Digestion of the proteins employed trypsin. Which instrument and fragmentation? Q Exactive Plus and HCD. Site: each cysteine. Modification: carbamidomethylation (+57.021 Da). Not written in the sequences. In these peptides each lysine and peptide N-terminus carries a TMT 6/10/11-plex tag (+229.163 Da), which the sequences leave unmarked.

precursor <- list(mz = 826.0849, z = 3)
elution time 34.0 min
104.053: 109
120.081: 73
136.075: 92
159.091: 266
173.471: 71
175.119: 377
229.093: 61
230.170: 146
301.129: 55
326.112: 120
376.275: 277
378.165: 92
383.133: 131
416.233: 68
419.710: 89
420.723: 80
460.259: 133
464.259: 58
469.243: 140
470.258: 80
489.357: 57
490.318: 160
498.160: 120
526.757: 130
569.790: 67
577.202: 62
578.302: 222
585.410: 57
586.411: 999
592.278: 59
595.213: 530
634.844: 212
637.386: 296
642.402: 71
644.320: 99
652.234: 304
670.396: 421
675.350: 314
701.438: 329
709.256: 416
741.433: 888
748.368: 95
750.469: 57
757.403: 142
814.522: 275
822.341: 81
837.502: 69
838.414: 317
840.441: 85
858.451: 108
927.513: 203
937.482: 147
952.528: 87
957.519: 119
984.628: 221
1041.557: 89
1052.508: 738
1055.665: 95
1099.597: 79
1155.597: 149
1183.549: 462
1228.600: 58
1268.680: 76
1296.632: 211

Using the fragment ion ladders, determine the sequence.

At charge 3+, a precursor m/z of 826.0849 gives a neutral mass of 2475.233 Da.

Series: y; read from: C-terminus; start: water plus a proton (19.018):
y1 376.275: +357.257 = K(+229.16)
y2 490.318: +114.043 = N
y3 637.386: +147.068 = F
y4 750.469: +113.083 = L/I
y5 837.502: +87.033 = S
y6 952.528: +115.026 = D
y7 1099.597: +147.069 = F
Last y ion to MH+: 1376.64 = an unresolved gap

b ions: N-terminus first, starting mass one proton (1.007):
b(n) 416.233: +415.226 = a gap that fits W, or A + D, or E + G, after taking off the terminal +229.16 (order open)
b(n) 644.320: +228.087 = a gap that fits M + P, or N + N (order open)
b(n) 757.403: +113.083 = L/I
b(n) 858.451: +101.048 = T
b(n) 957.519: +99.068 = V

b 957.519 plus y 1099.597 differs from the neutral mass plus two protons by 420.13 = an unresolved gap

What the steps support is (415.226 Da)(228.087 Da)LTV(420.13 Da)FDSLFNK; they leave the rest open. L stands for leucine or isoleucine, which have the same mass.

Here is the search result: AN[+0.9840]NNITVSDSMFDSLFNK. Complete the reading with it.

- [+229.1629]-AN[+0.9840]: calculated 415.227, observed 415.226
- NN: calculated 228.086, observed 228.087
- SDSM: calculated 420.131, observed 420.13
Calculated mass 2475.236 Da; observed 2475.233 Da.

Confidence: probable, 85%
Alternatives: ANNN[+0.9840]ITVSDSMFDSLFNK - outside chance, 5%
Fragment assignments (best match):
m/z 104.053: immonium M
m/z 120.081: immonium F
m/z 230.170: tag ion
m/z 376.275: y1
m/z 416.233: b2
m/z 490.318: y2
m/z 637.386: y3
m/z 644.320: b4
m/z 750.469: y4
m/z 757.403: b5
m/z 837.502: y5
m/z 840.441: b6-H2O
m/z 858.451: b6
m/z 952.528: y6
m/z 957.519: b7
m/z 1099.597: y7
m/z 1228.600: b10-H2O